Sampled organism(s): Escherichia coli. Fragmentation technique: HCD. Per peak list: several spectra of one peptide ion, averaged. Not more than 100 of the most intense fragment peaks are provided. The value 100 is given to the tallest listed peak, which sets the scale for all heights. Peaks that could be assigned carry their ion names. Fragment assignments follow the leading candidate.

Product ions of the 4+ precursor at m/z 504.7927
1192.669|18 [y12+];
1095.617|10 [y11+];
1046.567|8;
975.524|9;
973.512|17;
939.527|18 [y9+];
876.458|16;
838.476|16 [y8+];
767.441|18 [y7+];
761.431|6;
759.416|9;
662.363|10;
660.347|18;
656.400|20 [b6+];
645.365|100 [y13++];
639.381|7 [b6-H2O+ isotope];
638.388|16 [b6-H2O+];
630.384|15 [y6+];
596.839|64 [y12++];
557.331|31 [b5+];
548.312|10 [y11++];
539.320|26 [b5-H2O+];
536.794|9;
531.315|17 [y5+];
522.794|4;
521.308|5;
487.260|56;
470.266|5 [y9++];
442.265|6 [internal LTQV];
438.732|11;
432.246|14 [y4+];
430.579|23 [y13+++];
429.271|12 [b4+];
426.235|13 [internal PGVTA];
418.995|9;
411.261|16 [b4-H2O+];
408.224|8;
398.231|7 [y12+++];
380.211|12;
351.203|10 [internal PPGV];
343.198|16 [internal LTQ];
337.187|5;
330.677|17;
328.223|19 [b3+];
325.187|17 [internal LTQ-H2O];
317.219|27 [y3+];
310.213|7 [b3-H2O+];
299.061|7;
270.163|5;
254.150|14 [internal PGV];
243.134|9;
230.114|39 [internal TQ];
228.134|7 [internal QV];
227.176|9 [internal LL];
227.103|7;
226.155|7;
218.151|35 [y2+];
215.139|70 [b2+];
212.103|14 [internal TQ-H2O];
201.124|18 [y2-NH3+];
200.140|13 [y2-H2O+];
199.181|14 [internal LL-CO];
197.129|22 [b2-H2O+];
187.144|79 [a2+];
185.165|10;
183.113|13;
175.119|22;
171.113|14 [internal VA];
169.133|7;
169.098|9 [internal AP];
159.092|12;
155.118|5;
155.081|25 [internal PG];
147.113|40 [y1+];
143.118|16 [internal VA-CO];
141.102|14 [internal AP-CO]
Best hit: TLLTQVAPPGVTAHVVDVAK (almost certain)
Formula: C91H154N24O27
Theoretical neutral mass: 2015.1415 Da
Share of listed intensity explained: 76%
Bonds covered: 17 of 19
From protein: PTS system mannose-specific EIIAB component (manX, P69797)
Residues: 206-225
Species: Escherichia coli
Residues whose order the peaks leave open: T1-L2, G10-V11